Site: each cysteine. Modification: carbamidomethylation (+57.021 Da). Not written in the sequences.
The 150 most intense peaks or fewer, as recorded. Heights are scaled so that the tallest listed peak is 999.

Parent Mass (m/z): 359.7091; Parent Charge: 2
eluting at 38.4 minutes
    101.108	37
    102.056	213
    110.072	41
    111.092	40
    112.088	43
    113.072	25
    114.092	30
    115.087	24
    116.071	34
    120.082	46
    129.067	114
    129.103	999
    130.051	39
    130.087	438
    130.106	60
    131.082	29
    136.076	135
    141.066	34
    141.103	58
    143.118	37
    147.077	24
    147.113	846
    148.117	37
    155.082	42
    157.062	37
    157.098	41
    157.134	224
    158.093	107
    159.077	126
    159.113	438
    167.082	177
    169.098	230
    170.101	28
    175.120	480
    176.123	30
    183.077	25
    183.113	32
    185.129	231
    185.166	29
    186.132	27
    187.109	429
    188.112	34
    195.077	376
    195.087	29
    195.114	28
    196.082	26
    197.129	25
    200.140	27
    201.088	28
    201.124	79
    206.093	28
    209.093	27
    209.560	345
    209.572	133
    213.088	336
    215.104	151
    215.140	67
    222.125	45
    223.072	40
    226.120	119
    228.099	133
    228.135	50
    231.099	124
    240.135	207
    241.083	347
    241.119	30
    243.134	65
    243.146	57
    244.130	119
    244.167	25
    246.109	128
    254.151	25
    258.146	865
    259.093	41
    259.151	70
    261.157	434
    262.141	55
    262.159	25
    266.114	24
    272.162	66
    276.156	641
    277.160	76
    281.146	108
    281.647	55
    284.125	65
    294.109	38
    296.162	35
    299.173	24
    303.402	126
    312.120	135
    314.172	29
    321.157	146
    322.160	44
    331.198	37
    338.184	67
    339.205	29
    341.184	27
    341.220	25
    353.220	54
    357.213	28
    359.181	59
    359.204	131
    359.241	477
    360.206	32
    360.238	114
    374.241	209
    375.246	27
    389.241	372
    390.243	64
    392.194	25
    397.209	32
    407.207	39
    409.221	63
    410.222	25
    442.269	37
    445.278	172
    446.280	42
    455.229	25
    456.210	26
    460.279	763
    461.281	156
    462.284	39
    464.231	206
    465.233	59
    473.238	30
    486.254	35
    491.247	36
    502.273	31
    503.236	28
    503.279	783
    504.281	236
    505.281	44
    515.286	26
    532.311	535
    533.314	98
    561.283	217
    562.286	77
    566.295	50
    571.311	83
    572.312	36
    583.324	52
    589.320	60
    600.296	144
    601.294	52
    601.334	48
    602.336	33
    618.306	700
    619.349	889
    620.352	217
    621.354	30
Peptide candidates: {"VSSALNK": 0.99}
Mods: none | Calculated monoisotopic mass: 717.4021 Da | Precursor mass error: +2.1 ppm | Share of listed intensity explained: 38% | Bonds covered: 6 of 6 | From protein: RE40518p (TwdlM, Q9VBE2) | Protein positions: 151-157 | Taxon: Drosophila melanogaster | Precursor neutral mass: 717.404 Da | Residues the ladder does not order: none
What each peak is:
m/z 129.103: y1-H2O
m/z 619.349: y6
m/z 258.146: y5-NH3²⁺
m/z 147.113: y1
m/z 532.311: y5
m/z 130.087: y1-NH3
m/z 159.113: a2
m/z 261.157: y2
m/z 187.109: b2
m/z 169.098: b2-H2O
m/z 620.352: y6 13C
m/z 374.241: y3
m/z 445.278: y4
m/z 228.099: internal-SSA-H2O
m/z 246.109: internal-SSA
m/z 244.130: y2-NH3
m/z 533.314: y5 13C
m/z 272.162: internal-SAL
m/z 130.106: y1-H2O 13C
m/z 243.146: y2-H2O
m/z 601.334: y6-H2O
m/z 446.280: y4 13C
m/z 101.108: imm. K
m/z 148.117: y1 13C
m/z 188.112: b2 13C
m/z 602.336: y6-H2O 13C
m/z 621.354: y6 13C2
m/z 170.101: b2-H2O 13C
m/z 357.213: y3-NH3
m/z 375.246: y3 13C
m/z 515.286: y5-NH3
m/z 254.151: internal-SAL-H2O
m/z 262.159: y2 13C
m/z 299.173: internal-ALN

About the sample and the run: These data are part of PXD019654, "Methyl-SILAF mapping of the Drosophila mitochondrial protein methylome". Sample origin: Drosophila melanogaster. Digestion enzyme: trypsin. The fragmentation method was HCD.